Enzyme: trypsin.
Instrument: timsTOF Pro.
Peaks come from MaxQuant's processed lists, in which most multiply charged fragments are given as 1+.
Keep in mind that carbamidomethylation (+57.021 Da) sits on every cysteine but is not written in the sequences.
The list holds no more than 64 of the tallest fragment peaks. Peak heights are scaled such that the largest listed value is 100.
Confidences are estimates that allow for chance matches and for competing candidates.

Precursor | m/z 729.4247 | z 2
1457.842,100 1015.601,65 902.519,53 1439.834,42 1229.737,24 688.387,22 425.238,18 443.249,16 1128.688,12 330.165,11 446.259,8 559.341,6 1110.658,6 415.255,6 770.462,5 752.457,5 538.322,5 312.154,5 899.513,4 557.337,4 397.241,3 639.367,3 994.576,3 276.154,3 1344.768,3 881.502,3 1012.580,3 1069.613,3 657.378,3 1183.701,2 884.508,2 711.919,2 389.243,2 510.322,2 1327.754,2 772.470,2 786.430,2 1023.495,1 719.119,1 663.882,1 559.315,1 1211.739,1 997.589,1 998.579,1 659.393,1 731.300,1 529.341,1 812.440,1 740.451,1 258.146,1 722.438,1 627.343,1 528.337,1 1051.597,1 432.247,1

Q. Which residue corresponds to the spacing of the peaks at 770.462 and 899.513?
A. The separation is 129.051, consistent with glutamate (E) at residue mass 129.043.

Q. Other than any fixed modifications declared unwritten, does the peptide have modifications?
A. No.

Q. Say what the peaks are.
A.
| m/z | ion |
|---|---|
| 258.146 | y2-17 |
| 312.154 | b3-18 |
| 330.165 | b3 |
| 425.238 | b4-18 |
| 443.249 | b4 |
| 538.322 | b5-18 |
| 559.341 | y4 |
| 688.387 | y5 |
| 752.457 | b7-18 |
| 770.462 | b7 |
| 881.502 | b8-18 |
| 884.508 | y7-18 |
| 899.513 | b8 |
| 902.519 | y7 |
| 997.589 | y8-18 |
| 998.579 | y8-17 |
| 1015.601 | y8 |
| 1110.658 | y9-18 |
| 1128.688 | y9 |
| 1183.701 | b10 |
| 1211.739 | y10-18 |
| 1229.737 | y10 |
| 1457.842 | prec |

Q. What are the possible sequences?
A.
- DLTLLITERQQK 0.95
- DLTLLTIERQQK 0.05

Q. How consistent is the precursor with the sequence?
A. The computed m/z is 729.4197; the error is therefore +6.8 ppm.

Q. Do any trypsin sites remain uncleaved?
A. Missed after R9; count 1.

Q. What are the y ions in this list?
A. y4, y5, y7, y8, y9 and y10.

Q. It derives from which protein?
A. Protein shisa-4 (Shisa4, Q8CA71), residues 65 to 76.